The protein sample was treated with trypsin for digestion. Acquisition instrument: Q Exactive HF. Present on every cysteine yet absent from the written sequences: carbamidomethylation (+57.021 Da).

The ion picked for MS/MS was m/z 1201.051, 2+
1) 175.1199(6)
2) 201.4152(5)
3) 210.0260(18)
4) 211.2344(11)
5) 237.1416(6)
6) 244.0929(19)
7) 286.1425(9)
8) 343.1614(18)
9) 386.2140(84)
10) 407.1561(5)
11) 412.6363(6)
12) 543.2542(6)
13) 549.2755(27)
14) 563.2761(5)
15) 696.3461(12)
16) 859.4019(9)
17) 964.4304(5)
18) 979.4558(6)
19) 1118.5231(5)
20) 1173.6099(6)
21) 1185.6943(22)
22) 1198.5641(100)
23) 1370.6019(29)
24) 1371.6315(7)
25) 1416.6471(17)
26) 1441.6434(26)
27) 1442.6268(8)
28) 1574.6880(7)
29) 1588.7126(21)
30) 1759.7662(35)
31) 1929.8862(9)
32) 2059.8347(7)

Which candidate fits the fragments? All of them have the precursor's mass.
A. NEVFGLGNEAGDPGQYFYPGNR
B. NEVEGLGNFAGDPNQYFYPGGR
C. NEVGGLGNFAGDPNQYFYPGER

NEVEGLGNFAGDPNQYFYPGGR, choice B. For the b and y ions, the match counts are 6 for A, 13 for B and 4 for C.

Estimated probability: 99%
Fragment ions:
- y10, 1198.5641
- y4, 386.2140
- y16, 1759.7662
- y12, 1370.6019
- y5, 549.2755
- y13, 1441.6434
- y14, 1588.7126
- b2, 244.0929
- b3, 343.1614
- y6, 696.3461
- y7, 859.4019
- y18, 1929.8862
- y1, 175.1199